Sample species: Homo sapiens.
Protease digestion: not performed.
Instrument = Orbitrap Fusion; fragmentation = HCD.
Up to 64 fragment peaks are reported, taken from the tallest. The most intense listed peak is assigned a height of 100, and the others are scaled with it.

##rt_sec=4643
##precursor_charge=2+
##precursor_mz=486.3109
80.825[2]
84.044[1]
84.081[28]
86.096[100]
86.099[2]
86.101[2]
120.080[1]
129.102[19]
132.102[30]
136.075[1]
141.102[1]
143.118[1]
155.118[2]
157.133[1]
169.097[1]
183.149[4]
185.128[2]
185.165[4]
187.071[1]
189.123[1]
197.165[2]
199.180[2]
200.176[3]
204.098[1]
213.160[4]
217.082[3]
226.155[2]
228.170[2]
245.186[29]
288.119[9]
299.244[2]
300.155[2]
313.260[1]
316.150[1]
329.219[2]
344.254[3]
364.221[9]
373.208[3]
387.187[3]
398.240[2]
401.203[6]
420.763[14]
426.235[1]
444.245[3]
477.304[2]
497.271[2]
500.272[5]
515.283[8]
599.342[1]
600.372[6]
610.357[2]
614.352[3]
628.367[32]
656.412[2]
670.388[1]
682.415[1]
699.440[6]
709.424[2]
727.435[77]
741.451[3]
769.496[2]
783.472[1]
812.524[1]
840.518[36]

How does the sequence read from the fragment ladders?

The precursor's neutral mass is 970.607 Da, given m/z 486.3109 and charge 2+.

The y ions, taken from the C-terminus, build up from water plus a proton (19.018):
y1 132.102: +113.084 = L/I
y2 245.186: +113.084 = L/I
y3 344.254: +99.068 = V
Last y -> MH+ (whole peptide): 627.36 = a gap that this step does not resolve

The b-ion series, read from the N-terminus, with a start of 1.007 (one proton):
b2 228.170: +227.163 = a gap that may be K + V (this step gives no order)
b3 329.219: +101.049 = T
b4 444.245: +115.026 = D
b5 515.283: +71.038 = A
b6 628.367: +113.084 = L/I
b7 727.435: +99.068 = V
b8 840.518: +113.083 = L/I
From the final b ion to the whole peptide (MH+ minus water): 113.09 = L/I

Together the steps give [gap 227.163]TDALVLL, with each open stretch written as its mass. I and L are not distinguished.

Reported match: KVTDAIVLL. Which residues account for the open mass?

227.163 Da is KV, whose residues add up to 227.163.
Its calculated mass is 970.606 Da, and the precursor gives 970.607.

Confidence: very strong
Matched peaks:
84.081 → K-NH3 immonium
86.096 → L/I immonium
132.102 → y1+
157.133 → int. AI-CO
185.128 → int. AI
185.165 → int. IV-CO
187.071 → int. DA
200.176 → a2+
213.160 → int. IV
217.082 → int. TD
228.170 → b2+
245.186 → y2+
288.119 → int. TDA
300.155 → int. DAI
316.150 → int. VTD
329.219 → b3+
344.254 → y3+
364.221 → b7++
387.187 → int. VTDA
401.203 → int. TDAI
420.763 → b8++
426.235 → b4-H2O+
444.245 → b4+
477.304 → precursor-H2O++
497.271 → b5-H2O+
515.283 → b5+
600.372 → a6+
610.357 → b6-H2O+
628.367 → b6+
699.440 → a7+
709.424 → b7-H2O+
727.435 → b7+
812.524 → a8+
840.518 → b8+